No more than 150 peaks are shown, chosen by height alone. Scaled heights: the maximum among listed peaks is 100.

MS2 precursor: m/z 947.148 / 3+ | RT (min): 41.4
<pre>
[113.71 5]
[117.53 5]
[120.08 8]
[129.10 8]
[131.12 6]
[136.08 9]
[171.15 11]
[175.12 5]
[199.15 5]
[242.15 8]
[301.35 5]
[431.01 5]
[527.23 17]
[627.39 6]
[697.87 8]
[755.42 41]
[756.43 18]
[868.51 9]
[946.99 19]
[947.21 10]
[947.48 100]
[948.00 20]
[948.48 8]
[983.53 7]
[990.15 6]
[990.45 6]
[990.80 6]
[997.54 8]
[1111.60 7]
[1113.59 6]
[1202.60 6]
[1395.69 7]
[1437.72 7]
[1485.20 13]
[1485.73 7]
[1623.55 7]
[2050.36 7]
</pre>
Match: LQPASGGTAYLEEQPWQDIPSPIWR
Reliability: 90%
Mods: none; Molecular formula: C130H191N33O39; Matched intensity: 30%; Cleavages seen: 7 of 24; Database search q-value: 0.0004; Observed mass: 2838.422 Da; Order not shown by the fragments: L1-Q2, P3-Q14, P15-W16, P20-W24
Fragment matches: 175.12 y1; 755.42 y6; 868.51 y7; 983.53 y8; 1111.60 y9; 697.87 y11++; 242.15 b2; 527.23 int. PWQD; 136.08 immonium Y; 756.43 y6 isotope

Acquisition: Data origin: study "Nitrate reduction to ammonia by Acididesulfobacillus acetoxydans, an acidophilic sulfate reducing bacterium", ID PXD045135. Species of origin: Acididesulfobacillus acetoxydans. For digestion, trypsin was used. The instrument in this experiment was Orbitrap Exploris 480; ions were fragmented by HCD.